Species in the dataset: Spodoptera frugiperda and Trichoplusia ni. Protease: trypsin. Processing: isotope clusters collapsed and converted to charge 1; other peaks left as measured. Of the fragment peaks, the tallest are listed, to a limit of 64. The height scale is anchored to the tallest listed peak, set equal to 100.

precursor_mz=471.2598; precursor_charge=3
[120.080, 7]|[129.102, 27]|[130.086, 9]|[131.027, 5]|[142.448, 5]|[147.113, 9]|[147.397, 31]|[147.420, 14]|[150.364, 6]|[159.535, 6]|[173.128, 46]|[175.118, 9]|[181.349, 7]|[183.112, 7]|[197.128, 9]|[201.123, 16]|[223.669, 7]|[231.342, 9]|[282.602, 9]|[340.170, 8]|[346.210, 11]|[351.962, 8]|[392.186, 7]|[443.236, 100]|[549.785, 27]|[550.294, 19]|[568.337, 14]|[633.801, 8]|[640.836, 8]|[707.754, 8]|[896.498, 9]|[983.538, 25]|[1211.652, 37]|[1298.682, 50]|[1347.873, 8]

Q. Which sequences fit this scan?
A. LSLDSTNLQHRK (confidence 0.99)

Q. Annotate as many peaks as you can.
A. y1 147.113, y4 568.337, y7 896.498, y8 983.538, y9++ 549.785, y10 1211.652, y11 1298.682, b2 201.123, y1-H2O 129.102, y1-NH3 130.086, y11-H2O++ 640.836, b2-H2O 183.112, a2 173.128

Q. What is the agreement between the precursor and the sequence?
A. A theoretical m/z of 471.2599 puts the error at -0.3 ppm.

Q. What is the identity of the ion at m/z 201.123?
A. Peak m/z 201.123 -> b2: the first 2 residues (LS), charge 1+.